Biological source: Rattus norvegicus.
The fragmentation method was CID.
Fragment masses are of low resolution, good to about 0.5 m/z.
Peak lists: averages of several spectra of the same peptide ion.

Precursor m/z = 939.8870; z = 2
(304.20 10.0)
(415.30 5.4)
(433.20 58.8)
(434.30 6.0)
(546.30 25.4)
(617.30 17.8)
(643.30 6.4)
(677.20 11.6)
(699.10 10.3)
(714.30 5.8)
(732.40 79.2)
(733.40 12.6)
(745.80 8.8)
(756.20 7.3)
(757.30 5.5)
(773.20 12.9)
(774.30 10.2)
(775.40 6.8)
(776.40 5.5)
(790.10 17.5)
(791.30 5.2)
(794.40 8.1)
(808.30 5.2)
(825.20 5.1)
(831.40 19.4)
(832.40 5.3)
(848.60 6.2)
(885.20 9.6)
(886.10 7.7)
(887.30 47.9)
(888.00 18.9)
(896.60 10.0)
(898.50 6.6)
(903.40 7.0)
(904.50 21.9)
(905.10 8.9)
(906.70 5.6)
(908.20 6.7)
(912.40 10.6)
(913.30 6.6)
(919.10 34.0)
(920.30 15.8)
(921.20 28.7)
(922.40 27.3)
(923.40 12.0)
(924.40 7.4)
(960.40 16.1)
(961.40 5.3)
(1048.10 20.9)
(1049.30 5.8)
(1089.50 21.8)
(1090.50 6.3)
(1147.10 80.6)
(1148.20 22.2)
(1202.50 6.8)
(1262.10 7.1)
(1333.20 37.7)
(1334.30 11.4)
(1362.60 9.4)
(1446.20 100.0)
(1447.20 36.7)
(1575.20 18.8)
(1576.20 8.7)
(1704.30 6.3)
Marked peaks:
- 304.20: y2 +ER
- 433.20: y3 +E
- 546.30: y4 +L
- 617.30: y5 +A
- 732.40: y6 +D
- 831.40: y7 +V
- 960.40: y8 +E
- 1089.50: y9 +E
- 1202.50: y10 +L
- 1362.60: y11 +C(+57.02)
- 745.80: y12++ +Q
- 677.20: b5
- 790.10: b6 +L
- 919.10: b7 +E
- 1048.10: b8 +E
- 1147.10: b9 +V
- 1262.10: b10 +D
- 1333.20: b11 +A
- 1446.20: b12 +L
- 1704.30: b14 +EE
- 714.30: y6-H2O
- 773.20: b6-NH3
- 434.30: y3 isotope
- 733.40: y6 isotope
- 832.40: y7 isotope
- 961.40: y8 isotope
- 1090.50: y9 isotope
- 1148.20: b9 isotope
- 1334.30: b11 isotope
- 1447.20: b12 isotope
Candidates, best first: {"C(+39.99)NMQC(+57.02)LEEVDALEER": "99%"}
Monoisotopic mass: 1877.7594 Da
Protein match: Thiopurine S-methyltransferase (Tpmt, Q9Z0T0)
Taxon: Rattus norvegicus
Order not fixed by the main ion series: C1-M3